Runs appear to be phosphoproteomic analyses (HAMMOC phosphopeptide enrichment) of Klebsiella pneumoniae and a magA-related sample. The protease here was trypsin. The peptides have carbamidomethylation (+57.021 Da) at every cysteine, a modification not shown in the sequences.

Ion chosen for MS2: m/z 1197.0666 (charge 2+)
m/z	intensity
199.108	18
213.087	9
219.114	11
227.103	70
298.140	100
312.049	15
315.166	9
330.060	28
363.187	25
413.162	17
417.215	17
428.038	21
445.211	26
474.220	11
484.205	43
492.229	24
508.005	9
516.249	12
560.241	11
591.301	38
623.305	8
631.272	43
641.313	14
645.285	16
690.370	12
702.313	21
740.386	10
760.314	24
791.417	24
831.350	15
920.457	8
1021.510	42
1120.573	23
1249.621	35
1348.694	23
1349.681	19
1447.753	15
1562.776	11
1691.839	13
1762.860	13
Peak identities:
ion	m/z
y3 +SEK	363.187
y4 +E	492.229
y5 +V	591.301
y6 +V	690.370
y7 +T	791.417
y8 +E	920.457
y9 +T	1021.510
y10 +V	1120.573
y11 +E	1249.621
y12 +V	1348.694
y13 +V	1447.753
y14 +D	1562.776
y15 +E	1691.839
y16 +A	1762.860
b4	413.162
b5 +A	484.205
b6 +F	631.272
b7 +A	702.313
b8 +E	831.350
y4-H2O	474.220
internal PE-CO	199.108
internal DP	213.087
internal AF	219.114
internal PE	227.103
internal PEA	298.140
internal PEAF	445.211
internal PEAFA	516.249
internal PEAFAE	645.285
Rank 1: ADPEAFAEDVVEVTETVVESEK (prob. 0.99)
PTMs: none
Formula: C103H161N23O42
Explained intensity: 80%